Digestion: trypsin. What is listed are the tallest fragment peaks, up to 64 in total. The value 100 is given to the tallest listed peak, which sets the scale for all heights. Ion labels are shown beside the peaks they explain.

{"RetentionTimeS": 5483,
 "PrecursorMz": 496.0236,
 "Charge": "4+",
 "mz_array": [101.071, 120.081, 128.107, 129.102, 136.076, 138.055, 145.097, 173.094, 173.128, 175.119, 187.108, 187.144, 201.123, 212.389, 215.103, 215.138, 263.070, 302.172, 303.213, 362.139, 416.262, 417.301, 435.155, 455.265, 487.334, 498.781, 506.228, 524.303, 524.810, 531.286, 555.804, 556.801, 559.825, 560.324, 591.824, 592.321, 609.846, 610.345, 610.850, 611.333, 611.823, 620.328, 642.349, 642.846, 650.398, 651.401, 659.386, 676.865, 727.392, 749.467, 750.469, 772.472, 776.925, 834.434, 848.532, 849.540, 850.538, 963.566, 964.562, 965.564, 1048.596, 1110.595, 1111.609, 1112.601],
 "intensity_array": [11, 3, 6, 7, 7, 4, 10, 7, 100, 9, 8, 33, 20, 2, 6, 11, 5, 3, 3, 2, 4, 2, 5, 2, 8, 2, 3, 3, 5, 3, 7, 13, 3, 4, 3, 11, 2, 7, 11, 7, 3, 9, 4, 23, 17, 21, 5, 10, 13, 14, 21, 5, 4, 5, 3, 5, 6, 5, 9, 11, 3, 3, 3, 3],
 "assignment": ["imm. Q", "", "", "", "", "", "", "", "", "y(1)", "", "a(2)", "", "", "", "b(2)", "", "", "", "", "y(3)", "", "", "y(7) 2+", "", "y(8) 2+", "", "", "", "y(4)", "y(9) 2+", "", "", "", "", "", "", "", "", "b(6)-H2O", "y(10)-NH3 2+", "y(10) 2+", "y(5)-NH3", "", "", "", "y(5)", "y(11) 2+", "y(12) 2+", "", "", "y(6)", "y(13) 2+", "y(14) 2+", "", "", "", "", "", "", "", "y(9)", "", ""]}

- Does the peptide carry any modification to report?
  The answer is no.

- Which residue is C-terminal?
  Arginine (R)

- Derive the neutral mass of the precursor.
  The expression (m/z − 1.00728) × 4 evaluates to 1980.065 Da.

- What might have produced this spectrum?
  TLVDVTLENSHIKDQIR, probability 99%
Another precursor seems to contribute: TVTAM[Oxidation]DVVYALKR (3+), giving 201.12 [b(2)] | 302.17 [b(3)] | 303.21 [y(2)] | 487.33 [y(4)] | 650.40 [y(5)] | 749.47 [y(6)] | 848.53 [y(7)] | 963.57 [y(8)]